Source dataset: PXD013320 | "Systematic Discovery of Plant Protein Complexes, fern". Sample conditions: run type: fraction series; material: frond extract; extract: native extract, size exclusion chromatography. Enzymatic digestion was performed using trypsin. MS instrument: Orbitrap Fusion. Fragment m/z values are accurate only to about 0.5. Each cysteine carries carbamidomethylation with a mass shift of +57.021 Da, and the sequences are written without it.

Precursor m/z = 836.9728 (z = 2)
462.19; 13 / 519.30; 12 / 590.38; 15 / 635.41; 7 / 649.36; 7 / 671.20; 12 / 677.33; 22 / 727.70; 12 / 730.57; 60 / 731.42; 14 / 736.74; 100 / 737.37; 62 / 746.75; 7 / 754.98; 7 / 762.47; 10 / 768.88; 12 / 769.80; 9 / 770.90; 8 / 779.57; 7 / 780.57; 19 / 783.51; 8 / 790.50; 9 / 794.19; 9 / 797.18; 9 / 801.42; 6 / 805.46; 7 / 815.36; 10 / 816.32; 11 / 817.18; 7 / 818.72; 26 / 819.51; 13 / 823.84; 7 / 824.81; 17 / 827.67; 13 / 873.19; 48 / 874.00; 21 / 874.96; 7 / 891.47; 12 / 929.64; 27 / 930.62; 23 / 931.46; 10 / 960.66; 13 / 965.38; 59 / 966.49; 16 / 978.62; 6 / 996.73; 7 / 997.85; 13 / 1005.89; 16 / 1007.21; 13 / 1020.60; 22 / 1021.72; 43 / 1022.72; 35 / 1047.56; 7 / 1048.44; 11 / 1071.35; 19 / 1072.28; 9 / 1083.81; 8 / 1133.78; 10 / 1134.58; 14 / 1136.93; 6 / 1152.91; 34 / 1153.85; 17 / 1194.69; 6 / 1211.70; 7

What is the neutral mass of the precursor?
The calculation (m/z − 1.00728) × 2 returns 1671.931 Da.

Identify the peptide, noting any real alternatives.
SIPELIETISAGTTLK (secure)

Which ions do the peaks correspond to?
462.19: y4
519.30: y5
590.38: y6
677.33: y7
790.50: y8
891.47: y9
1020.60: y10
1133.78: y11
736.74: y14^2
996.73: b9
1083.81: b10
1211.70: b12
635.41: b6-18
978.62: b9-18

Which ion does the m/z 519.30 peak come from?
Peak at m/z 519.30, assigned y5: the last 5 residues (GTTLK), charge 1+.

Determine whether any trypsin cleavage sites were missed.
It has none.

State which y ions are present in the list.
y4, y5, y6, y7, y8, y9, y10, y11 and y14.

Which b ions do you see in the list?
b9, b10 and b12.